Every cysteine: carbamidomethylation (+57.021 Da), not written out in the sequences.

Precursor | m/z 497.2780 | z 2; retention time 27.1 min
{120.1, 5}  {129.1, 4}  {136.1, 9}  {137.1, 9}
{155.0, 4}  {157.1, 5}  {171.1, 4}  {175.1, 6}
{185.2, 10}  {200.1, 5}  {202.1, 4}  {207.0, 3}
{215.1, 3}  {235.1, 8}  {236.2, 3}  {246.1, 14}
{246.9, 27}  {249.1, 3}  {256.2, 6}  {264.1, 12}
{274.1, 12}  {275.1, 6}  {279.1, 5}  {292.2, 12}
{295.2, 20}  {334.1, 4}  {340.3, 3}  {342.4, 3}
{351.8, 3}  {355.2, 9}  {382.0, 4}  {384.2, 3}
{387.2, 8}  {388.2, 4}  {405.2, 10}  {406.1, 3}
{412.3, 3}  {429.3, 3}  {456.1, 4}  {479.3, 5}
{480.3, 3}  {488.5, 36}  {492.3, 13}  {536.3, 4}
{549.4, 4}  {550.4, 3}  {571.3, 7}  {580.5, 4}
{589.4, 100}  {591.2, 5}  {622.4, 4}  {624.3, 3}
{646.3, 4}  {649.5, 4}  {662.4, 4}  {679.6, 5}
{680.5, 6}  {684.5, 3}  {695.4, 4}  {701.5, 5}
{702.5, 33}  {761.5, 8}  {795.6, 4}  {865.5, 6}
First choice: QYLPHVAR(+10.01) 0.99
Chemical formula: C39[13C]6H70N10[15N]4O11 | Matched intensity: 64% | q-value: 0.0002 | Protein match: Surfeit locus protein 4 (SURF4, O15260) | Protein positions: 23-30 | Neutral mass: 992.541 Da
Peak assignments: 589.4: y5, 488.5: parent-H2O 2+, 702.5: y6, 246.9: y4 2+, 295.2: y5 2+, 492.3: y4, 264.1: a2, 274.1: b2-H2O, 292.2: b2, 405.2: b3, 185.2: y1, 136.1: imm. Y, 355.2: y3, 387.2: b3-H2O, 571.3: y5-H2O, 256.2: y2, 865.5: y7, 622.4: b5-NH3, 684.5: y6-H2O, 351.8: y6 2+, 406.1: b3 isotope

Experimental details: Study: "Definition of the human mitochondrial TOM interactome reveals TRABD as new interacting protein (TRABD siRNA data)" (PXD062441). Sample: Homo sapiens. The sample: strain: HEK293 Flp-In T-REx; material: whole cell lysate; medium: SILAC DMEM high glucose with 10% dialyzed FBS; time: 72 h after siRNA transfection; silac mix: TRABD siRNA versus non-targeting siRNA. Digestion of the proteins employed trypsin. For these measurements the instrument was Orbitrap Ascend and fragmentation was done by HCD. MS2 resolution: low (0.5 m/z tolerance).